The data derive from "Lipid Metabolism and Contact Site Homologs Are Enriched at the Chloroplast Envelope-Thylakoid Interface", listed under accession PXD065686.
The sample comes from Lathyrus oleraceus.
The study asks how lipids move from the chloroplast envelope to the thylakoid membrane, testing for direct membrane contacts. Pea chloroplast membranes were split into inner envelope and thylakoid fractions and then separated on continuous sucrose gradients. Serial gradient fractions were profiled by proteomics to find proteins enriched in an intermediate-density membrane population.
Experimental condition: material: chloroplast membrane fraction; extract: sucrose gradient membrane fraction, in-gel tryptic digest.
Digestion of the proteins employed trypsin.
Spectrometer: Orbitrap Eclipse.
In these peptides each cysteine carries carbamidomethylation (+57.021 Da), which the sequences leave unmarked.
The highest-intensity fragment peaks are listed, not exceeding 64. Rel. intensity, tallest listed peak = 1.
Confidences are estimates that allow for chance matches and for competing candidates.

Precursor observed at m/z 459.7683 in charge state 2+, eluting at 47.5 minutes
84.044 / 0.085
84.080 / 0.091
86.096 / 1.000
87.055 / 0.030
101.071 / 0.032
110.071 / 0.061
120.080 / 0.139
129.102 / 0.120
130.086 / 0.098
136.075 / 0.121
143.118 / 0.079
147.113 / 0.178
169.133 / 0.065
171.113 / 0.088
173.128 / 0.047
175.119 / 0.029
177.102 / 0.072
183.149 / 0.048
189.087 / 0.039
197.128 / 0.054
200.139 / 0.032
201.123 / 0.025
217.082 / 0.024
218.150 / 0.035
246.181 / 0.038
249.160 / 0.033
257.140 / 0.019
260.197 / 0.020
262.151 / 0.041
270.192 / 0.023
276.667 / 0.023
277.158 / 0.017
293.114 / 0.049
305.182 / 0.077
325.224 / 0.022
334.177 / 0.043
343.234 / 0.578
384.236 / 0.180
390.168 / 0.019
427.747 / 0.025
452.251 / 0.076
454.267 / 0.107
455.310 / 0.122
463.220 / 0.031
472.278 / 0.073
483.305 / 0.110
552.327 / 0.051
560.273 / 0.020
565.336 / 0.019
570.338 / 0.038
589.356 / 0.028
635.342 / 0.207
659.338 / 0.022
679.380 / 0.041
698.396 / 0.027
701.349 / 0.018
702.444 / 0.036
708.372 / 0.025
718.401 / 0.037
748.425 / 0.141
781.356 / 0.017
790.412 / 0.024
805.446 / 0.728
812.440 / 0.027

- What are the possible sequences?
  IGLYEPVK (secure)

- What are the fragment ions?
  imm. E-H2O at 84.044, imm. K-NH3 at 84.080, imm. L/I at 86.096, y1-H2O at 129.102, y1-NH3 at 130.086, imm. Y at 136.075, a2 at 143.118, y1 at 147.113, internal PV-CO at 169.133, b2 at 171.113, internal PV at 197.128, y2 at 246.181, internal YE at 293.114, y3-H2O at 325.224, internal GLY at 334.177, y3 at 343.234, internal YEP at 390.168, y4-H2O at 454.267, internal GLYE at 463.220, y4 at 472.278, y5 at 635.342, y6 at 748.425, y7 at 805.446